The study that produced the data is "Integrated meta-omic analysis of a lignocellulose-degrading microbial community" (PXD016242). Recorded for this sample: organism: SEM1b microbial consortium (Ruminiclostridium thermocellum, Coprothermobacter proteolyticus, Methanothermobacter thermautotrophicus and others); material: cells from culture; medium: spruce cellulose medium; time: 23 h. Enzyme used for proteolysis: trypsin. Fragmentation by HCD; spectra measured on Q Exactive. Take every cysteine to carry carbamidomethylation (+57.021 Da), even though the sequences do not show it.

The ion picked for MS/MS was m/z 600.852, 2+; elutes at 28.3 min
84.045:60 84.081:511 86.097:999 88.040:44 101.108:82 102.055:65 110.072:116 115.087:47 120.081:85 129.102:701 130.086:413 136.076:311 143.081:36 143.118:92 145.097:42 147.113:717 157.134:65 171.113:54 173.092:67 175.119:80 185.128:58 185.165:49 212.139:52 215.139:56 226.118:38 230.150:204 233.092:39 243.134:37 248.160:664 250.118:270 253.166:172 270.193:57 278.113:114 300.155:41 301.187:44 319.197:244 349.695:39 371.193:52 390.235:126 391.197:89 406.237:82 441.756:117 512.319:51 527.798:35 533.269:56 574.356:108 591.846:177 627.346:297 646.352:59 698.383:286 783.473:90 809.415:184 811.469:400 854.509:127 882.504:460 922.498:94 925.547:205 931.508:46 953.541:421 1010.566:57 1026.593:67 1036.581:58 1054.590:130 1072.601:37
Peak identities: 86.097 [L/I immonium]; 147.113 [y1]; 129.102 [y1-18]; 248.160 [y2]; 84.081 [K-17 immonium]; 882.504 [b8]; 953.541 [b9]; 130.086 [y1-17]; 811.469 [b7]; 627.346 [b5]; 698.383 [b6]; 319.197 [y3]; 925.547 [a9]; 230.150 [y2-18]; 591.846 [precursor-18^2]; 253.166 [b2-17]; 1054.590 [b10]; 854.509 [a8]; 390.235 [y4]; 441.756 [b8^2]; 574.356 [y6]; 783.473 [a7]; 406.237 [b7^2]; 101.108 [K immonium]; 173.092 [internal-AT]; 1026.593 [a10]; 102.055 [E immonium]; 157.134 [internal-AL-28]; 84.045 [E-18 immonium]; 1036.581 [b10-18]; 185.128 [internal-AL]; 270.193 [b2]; 215.139 [internal-IE-28]; 371.193 [internal-DALA]; 512.319 [b4]; 115.087 [internal-AA-28]; 931.508 [y9]; 301.187 [y3-18]; 88.040 [D immonium]; 145.097 [internal-AT-28]; 300.155 [internal-DAL]; 349.695 [b6^2]; 243.134 [internal-IE]; 143.081 [internal-AA]; 527.798 [b10^2]
Rank 1: LRIEDALAATK
Confidence: firm
Modifications: none | Calculated monoisotopic mass: 1199.6874 Da | Share of listed intensity explained: 82% | Cleavages seen: 8 of 10 | From protein: Chaperonin GroEL (groEL, P48212) | Location: 392-402 | Precursor neutral mass: 1199.689 Da | Order taken from the database: L1-R2, I3-E4